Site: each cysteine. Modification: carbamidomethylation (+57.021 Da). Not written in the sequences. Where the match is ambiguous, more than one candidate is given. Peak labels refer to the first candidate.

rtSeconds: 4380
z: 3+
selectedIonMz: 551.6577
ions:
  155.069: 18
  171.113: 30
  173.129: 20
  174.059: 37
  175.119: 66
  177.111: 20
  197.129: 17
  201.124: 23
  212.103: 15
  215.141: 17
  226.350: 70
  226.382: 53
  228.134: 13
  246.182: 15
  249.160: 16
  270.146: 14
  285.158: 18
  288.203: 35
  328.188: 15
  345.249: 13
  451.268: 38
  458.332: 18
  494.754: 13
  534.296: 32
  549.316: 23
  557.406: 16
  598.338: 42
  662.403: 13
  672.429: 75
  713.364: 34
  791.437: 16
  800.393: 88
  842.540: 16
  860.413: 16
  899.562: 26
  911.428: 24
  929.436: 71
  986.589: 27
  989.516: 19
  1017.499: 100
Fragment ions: y2 +VK (246.182), y3 +V (345.249), y3²⁺ (173.129), y4 +L (458.332), y5 +V (557.406), y6 +D (672.429), y8 +GI (842.540), y9 +G (899.562), y10 +S (986.589), b2 +GL (171.113), b3 +N (285.158), int. GGI (228.134), int. PAT (270.146), int. IDV (328.188)
Call: GLNPATLSGGIDVLVVK
Match probability: 0.99
Molecular formula: C74H129N19O23
Calculated mass: 1651.9509 Da
Matched intensity: 26%
Cleavages seen: 10 of 16
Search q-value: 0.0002
Taxon: Homo sapiens

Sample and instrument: The sample was obtained from Homo sapiens. Sample conditions: strain: MCF7; material: cells; extract: pan-14-3-3 immunoprecipitation. The digestion used trypsin. Acquisition: HCD on Orbitrap Exploris 480.